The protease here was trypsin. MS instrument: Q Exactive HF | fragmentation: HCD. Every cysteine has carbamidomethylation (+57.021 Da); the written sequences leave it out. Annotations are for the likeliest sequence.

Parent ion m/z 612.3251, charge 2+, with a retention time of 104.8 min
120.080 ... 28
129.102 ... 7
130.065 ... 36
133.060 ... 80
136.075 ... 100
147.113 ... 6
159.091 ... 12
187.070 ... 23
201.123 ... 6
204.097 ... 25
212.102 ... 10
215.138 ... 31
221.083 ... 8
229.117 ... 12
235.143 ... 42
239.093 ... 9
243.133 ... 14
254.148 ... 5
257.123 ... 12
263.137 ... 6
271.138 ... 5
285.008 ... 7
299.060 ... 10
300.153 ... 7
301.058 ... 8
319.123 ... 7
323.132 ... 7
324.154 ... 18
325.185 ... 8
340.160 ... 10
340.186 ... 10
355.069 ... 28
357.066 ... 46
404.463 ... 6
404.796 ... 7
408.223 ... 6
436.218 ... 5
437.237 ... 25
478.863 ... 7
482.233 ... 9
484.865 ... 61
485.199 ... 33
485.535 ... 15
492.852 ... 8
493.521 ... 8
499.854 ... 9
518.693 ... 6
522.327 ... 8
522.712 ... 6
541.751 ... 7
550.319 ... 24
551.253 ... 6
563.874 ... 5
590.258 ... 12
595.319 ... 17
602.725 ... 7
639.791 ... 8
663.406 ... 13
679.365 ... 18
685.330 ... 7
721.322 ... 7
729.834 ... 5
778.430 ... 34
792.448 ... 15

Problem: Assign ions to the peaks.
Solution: 133.060 y1 +N; 204.097 y2 +A; 319.123 y3 +D; 243.133 b2 +LE; 340.186 b3 +P; 437.237 b4 +P; 679.365 b6 +EL; 792.448 b7 +I; 187.070 y2-NH3; 215.138 a2; 300.153 int. LDA; 324.154 int. EPP; 550.319 int. PPELI; 663.406 int. PPELIL

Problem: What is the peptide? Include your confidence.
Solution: LEPPELILDAN
Estimated probability: 99%
Could also be: none

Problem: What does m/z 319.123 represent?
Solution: At m/z 319.123 the ion is y3, which denotes the last 3 residues (DAN), charge 1+.

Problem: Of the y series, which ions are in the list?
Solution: y1, y2 and y3.